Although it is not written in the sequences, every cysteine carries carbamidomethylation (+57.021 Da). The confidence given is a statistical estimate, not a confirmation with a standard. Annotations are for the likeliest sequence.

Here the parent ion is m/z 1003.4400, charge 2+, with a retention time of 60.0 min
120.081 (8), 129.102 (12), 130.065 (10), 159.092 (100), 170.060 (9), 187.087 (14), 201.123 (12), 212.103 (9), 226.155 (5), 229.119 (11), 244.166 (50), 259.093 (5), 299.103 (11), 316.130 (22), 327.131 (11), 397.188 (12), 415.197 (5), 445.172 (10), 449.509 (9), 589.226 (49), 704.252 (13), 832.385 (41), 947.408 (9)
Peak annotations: 244.166: y2 +PK; 832.385: y7; 947.408: y8 +D; 229.119: b2 +EV; 415.197: b3 +W; 129.102: y1-H2O; 226.155: y2-H2O; 397.188: b3-H2O; 201.123: a2; 212.103: int(PN); 259.093: int(EE); 316.130: int(WE); 327.131: int(DPN); 445.172: int(WEE); 589.226: int(PNDFD); 120.081: imm(F); 159.092: imm(W)
ID: EVWEETDGLDPNDFDPK
Estimated probability: 0.90
Theoretical neutral mass: 2004.8589 Da | Explained intensity: 85% | Bond coverage: 5 of 16

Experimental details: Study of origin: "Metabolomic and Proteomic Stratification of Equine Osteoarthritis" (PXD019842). The sample is from Equus caballus. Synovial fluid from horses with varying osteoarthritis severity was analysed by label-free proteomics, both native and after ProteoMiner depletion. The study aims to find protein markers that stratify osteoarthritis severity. Experimental condition: material: synovial fluid; extract: ProteoMiner depleted. enzyme=trypsin. Which instrument? Q Exactive.